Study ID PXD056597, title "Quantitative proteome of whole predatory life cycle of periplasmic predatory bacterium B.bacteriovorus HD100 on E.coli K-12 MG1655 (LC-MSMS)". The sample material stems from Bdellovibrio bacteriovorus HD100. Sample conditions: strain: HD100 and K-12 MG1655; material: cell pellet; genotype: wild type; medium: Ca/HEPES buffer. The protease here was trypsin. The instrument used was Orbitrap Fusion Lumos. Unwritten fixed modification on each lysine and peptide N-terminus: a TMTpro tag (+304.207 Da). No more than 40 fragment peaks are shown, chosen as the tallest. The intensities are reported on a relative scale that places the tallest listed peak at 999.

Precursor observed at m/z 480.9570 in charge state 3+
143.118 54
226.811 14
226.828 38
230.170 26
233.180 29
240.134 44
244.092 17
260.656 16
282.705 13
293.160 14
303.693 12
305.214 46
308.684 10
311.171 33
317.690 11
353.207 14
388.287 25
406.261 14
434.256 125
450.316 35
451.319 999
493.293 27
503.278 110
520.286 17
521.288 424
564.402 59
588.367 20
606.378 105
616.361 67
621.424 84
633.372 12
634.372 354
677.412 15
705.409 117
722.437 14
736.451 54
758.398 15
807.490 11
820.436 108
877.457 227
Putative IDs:
#1 ESLADGIK 0.99
PTMs: only the fixed ones
Molecular formula: C51[13C]14H111N11[15N]4O20
Share of listed intensity explained: 87%
Bond coverage: 7 of 7
Protein match: Adenosylhomocysteinase (ahcY, Q6MNC0)
Location: 225-232
Observed mass: 1439.849 Da
Annotation: 451.319 is y1, 564.402 is y2, 282.705 is y2(2+), 621.424 is y3, 736.451 is y4, 807.490 is y5, 434.256 is b1, 521.288 is b2, 634.372 is b3, 705.409 is b4, 820.436 is b5, 877.457 is b6, 503.278 is b2-H2O, 616.361 is b3-H2O, 406.261 is a1, 493.293 is a2, 606.378 is a3, 677.412 is a4, 244.092 is internal ADG, 305.214 is whole tag